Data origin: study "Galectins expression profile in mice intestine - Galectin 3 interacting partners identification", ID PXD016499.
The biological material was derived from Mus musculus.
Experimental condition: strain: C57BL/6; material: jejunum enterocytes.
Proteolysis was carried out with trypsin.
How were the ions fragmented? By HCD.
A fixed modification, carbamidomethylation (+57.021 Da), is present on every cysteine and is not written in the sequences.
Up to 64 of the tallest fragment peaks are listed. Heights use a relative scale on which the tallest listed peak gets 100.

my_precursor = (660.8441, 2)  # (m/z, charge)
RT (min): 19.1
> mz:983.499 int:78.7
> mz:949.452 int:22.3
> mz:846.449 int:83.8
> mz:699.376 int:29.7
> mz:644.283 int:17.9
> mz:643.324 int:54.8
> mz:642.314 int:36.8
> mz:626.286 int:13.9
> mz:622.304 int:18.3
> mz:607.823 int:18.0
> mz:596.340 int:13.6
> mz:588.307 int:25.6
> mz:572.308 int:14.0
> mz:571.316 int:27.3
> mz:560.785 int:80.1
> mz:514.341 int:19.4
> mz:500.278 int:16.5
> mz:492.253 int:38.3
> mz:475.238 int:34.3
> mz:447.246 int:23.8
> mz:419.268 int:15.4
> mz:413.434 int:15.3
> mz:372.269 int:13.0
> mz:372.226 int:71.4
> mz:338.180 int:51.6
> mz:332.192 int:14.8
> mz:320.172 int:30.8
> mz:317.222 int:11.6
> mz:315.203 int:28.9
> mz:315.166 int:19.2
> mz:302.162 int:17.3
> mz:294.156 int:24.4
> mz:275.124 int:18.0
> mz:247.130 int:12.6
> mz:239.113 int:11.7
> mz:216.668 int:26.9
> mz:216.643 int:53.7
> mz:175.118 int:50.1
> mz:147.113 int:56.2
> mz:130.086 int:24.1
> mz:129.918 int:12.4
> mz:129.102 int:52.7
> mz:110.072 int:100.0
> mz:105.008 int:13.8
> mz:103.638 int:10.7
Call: VTHHFQAQGPAK
ID confidence: confident, 99%
Elemental formula: C59H89N19O16
Calculated monoisotopic mass: 1319.6735 Da
Error: +0.1 ppm
Matched intensity: 64%
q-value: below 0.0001
Protein: E3 ubiquitin-protein ligase TRIM65 (Trim65, Q8BFW4)
Order taken from the database: V1-T2, P10-A11
Explained peaks:
y1 +K 147.113
y3 +PA 315.203
y4 +G 372.226
y5 +Q 500.278
y6 +A 571.316
y7 +Q 699.376
y8 +F 846.449
y9 +H 983.499
y9++ 492.253
y10++ +H 560.785
b3 +VTH 338.180
b4 +H 475.238
b5 +F 622.304
b8 +QAQ 949.452
y1-H2O 129.102
y1-NH3 130.086
b3-H2O 320.172
a4 447.246
internal-TH 239.113
internal-HH-CO 247.130
internal-HH 275.124
imm H 110.072